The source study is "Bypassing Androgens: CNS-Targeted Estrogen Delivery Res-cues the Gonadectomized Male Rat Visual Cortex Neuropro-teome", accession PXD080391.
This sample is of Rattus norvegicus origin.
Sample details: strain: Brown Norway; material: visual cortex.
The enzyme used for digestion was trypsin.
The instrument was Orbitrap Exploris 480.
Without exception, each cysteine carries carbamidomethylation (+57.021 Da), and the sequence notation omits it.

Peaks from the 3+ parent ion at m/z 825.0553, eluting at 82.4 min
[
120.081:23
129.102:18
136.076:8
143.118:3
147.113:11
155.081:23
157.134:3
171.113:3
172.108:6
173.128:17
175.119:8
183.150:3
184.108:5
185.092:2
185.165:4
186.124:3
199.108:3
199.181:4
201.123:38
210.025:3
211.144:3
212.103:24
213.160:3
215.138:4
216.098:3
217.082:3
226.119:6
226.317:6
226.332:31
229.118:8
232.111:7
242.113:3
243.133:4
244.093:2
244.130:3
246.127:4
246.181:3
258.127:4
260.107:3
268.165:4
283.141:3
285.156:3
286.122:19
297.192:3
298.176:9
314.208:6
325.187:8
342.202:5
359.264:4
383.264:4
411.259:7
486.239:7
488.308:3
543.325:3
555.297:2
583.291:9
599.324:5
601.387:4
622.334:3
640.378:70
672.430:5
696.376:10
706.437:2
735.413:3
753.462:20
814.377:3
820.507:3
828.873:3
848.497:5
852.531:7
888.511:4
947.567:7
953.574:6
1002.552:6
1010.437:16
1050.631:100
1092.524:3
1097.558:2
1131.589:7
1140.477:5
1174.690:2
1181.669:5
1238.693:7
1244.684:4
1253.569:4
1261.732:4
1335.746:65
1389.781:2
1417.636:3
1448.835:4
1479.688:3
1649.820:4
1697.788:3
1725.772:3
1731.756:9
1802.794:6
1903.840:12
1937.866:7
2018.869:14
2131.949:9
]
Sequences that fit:
* LDILDTAGQEEFGAMREQYMR [90%]
Calculated monoisotopic mass: 2472.1413 Da; Precursor error: +1.1 ppm; Intensity explained: 17%; Measured neutral mass: 2472.144 Da; Order not shown by the fragments: L1-D2, G8-E10, E11-M20
Assignments:
201.123	a2
120.081	immonium F
2018.869	y17
1903.840	y16
2131.949	y18
1731.756	y14
229.118	b2
136.076	immonium Y
175.119	y1
314.208	a3
1802.794	y15
342.202	b3
1417.636	y11
828.873	y13-H2O++
Apparently also in the isolation window: TVIPGMPTVIPPGLTR, charge 2, m/z 824.98; its peaks: b4 411.259, y5 543.325, b6 599.324, y6 640.378, b7 696.376, y7 753.462, y8 852.531, y9 953.574, y10 1050.631, y11 1181.669, y12 1238.693, y13 1335.746, y14 1448.835